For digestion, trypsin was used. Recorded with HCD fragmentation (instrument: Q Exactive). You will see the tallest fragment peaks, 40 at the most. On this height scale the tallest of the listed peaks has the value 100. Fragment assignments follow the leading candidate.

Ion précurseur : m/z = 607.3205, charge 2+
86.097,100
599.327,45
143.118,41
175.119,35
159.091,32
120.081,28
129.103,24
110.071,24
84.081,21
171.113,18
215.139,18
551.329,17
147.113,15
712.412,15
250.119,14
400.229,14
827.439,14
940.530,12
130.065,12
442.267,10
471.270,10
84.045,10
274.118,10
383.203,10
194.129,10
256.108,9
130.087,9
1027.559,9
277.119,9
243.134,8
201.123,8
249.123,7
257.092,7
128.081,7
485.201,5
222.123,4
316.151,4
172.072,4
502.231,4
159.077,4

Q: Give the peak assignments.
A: 175.119 = y1+ +R, 400.229 = y4+ +PGA, 471.270 = y5+ +A, 599.327 = y7+ +GA, 712.412 = y8+ +L, 827.439 = y9+ +D, 940.530 = y10+ +L, 1027.559 = y11+ +S, 274.118 = b2+ +WS, 502.231 = b4+ +LD, 383.203 = y4-NH3+, 256.108 = b2-H2O+, 143.118 = internal LG-CO, 171.113 = internal LG, 201.123 = internal SL, 316.151 = internal SLD, 86.097 = immonium L/I, 159.091 = immonium W

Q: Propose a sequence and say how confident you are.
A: WSLDLGAAPGAR (99%)

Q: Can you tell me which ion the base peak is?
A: That's immonium L/I at m/z 86.097, in other words the immonium ion of leucine or isoleucine.

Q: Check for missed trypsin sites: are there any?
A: No missed cleavages.

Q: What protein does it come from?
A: ER membrane protein complex subunit 4 (B5G206), residues 15 to 26 (not unique: other genes encoding it, 2).